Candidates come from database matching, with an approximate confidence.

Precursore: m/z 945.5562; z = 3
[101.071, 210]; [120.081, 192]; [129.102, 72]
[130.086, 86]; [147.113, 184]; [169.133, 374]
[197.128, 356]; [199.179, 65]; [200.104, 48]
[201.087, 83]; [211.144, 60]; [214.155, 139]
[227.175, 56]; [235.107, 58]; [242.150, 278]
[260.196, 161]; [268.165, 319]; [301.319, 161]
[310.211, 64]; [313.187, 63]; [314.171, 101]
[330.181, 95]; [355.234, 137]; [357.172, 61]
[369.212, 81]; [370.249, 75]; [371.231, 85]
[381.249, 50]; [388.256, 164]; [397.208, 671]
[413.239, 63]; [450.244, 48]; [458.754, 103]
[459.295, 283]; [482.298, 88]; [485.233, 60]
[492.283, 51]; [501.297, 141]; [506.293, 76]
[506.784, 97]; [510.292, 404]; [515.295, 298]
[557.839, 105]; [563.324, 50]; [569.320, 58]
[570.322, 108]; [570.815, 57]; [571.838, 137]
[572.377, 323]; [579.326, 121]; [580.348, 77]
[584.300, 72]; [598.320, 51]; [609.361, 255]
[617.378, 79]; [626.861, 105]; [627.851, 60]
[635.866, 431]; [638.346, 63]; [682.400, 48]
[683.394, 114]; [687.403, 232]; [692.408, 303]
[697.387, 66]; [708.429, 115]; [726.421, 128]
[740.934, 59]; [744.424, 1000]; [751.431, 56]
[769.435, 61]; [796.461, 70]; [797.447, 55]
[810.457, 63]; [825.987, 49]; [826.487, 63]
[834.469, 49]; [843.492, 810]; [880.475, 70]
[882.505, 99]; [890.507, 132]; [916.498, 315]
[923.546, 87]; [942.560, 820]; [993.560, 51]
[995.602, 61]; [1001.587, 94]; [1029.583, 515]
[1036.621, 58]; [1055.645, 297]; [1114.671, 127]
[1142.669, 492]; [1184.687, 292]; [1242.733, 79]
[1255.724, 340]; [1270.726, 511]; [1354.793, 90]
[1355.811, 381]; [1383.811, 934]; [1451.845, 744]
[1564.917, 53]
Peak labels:
mz,ion
147.11,y1
260.20,y2
388.26,y3
459.30,y4
572.38,y5
687.40,y6
744.42,y7
843.49,y8
942.56,y9
1055.65,y10
1184.69,y11
1255.72,y12
1354.79,y13
1451.85,y14
726.42,y14 2+
1564.92,y15
235.11,b2
617.38,b5
916.50,b8
458.75,b8 2+
1029.58,b9
515.30,b9 2+
1142.67,b10
571.84,b10 2+
1270.73,b11
635.87,b11 2+
1383.81,b12
692.41,b12 2+
740.93,b13 2+
825.99,b15 2+
890.51,b16 2+
129.10,y1-H2O
130.09,y1-NH3
371.23,y3-NH3
330.18,b3-H2O
450.24,b8-NH3 2+
506.29,b9-H2O 2+
506.78,b9-NH3 2+
563.32,b10-NH3 2+
626.86,b11-H2O 2+
1001.59,a9
1114.67,a10
1242.73,a11
1355.81,a12
169.13,int(PV-CO)
197.13,int(PV)
199.18,int(II-CO)
200.10,int(AQ)
201.09,int(AE)
211.14,int(LP)
214.16,int(QL-CO)
227.18,int(II)
242.15,int(QL)
268.17,int(PVA)
310.21,int(LPV)
313.19,int(IAQ)
314.17,int(AEI)
355.23,int(QLI)
381.25,int(LPVA)
397.21,int(PVAE)
413.24,int(VAEI)
510.29,int(PVAEI)
609.36,int(PVAEIV)
101.07,imm Q
120.08,imm F
826.49,b15 2+ 13C
Candidate sequences: {"FSIIRNGQLIQLPVAEIVVGDIAQIK": "99%"}
Mods: none | Elemental formula: C130H220N34O36 | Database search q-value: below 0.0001 | Order not fixed by the main ion series: F1-S2, I3-R5, N6-Q8

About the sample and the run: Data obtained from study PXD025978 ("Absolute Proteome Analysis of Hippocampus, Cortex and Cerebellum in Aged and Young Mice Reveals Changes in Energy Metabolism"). Derived from Mus musculus. The protein sample was treated with trypsin for digestion. Instrument: Q Exactive HF; fragmentation: HCD.